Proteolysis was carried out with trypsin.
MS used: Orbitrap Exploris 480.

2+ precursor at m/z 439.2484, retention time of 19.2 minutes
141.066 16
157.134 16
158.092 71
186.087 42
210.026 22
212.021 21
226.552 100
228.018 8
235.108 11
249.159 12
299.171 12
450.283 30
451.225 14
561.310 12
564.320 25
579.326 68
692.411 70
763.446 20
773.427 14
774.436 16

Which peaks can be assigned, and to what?
450.283 → y3 +FRK
579.326 → y4 +E
692.411 → y5 +I
763.446 → y6 +A
186.087 → b2 +NA
299.171 → b3 +I
561.310 → y4-H2O
158.092 → a2

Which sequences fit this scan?
NAIEFRK
Est. probability: 0.99
Also possible: none in contention